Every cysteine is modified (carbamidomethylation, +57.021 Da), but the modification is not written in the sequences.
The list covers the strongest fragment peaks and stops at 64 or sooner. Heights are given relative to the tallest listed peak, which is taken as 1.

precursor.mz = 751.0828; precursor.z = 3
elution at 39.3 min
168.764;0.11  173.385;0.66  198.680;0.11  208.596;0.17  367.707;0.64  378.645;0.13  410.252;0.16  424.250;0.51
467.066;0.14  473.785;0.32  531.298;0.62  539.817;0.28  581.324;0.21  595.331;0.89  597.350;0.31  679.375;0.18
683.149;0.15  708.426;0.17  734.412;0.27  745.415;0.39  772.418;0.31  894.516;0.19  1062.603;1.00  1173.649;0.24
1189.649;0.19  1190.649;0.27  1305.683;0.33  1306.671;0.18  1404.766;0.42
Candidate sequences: {"RQALQHLVDQPAWITSFLK": "90%"}
PTMs: none | Molecular formula: C104H163N29O27 | Calculated monoisotopic mass: 2250.2273 Da | Precursor error: -0.3 ppm | Share of listed intensity explained: 76% | Cleavages seen: 8 of 18 | Observed mass: 2250.227 Da | Specificity: one end was not made by the enzyme
Matched peaks:
m/z 708.426: y6
m/z 894.516: y7
m/z 1062.603: y9
m/z 1190.649: y10
m/z 1305.683: y11
m/z 1404.766: y12
m/z 597.350: b5
m/z 734.412: b6
m/z 367.707: b6^2
m/z 424.250: b7^2
m/z 473.785: b8^2
m/z 531.298: b9^2
m/z 1189.649: b10
m/z 595.331: b10^2
m/z 679.375: b12^2
m/z 772.418: b13^2
m/z 1173.649: y10-NH3
m/z 745.415: parent-NH3^3

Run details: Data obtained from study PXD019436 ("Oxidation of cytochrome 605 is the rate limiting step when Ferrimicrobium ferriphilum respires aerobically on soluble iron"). The specimen is from Ferrimicrobium acidiphilum DSM 19497. Experimental condition: strain: DSM 19497; material: cells. Protein cleavage by trypsin. Instrument = Orbitrap Fusion; fragmentation = HCD.